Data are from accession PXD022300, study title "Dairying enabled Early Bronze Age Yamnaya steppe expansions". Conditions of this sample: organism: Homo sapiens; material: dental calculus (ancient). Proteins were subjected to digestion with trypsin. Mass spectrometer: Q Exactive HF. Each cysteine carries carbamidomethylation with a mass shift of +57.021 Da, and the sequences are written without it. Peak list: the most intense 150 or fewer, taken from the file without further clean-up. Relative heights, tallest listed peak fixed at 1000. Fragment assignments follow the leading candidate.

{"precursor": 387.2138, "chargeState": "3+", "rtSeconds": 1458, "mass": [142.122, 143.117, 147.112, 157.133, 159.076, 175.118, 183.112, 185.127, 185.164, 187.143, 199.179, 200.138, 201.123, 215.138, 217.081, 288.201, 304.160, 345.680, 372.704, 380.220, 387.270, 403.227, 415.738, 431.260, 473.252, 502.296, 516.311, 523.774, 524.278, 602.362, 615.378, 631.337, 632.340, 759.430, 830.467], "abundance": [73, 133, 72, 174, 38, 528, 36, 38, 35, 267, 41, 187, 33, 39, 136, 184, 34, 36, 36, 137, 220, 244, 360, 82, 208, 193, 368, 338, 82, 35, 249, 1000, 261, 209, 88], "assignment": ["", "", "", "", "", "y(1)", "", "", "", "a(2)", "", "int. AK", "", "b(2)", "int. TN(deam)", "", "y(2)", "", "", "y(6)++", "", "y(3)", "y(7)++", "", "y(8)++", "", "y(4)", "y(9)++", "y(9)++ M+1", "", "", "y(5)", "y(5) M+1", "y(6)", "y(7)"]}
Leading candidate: LTN(deam)AKN(deam)LVER
Confidence: 0.99
PTMs: deamidation on N3 and deamidation on N6
Calculated mass: 1158.6245 Da
Error: -4.2 ppm
Share of listed intensity explained: 72%
Backbone bonds with an ion: 9 of 9
Precursor neutral mass: 1158.620 Da
Stretches of unproven order: none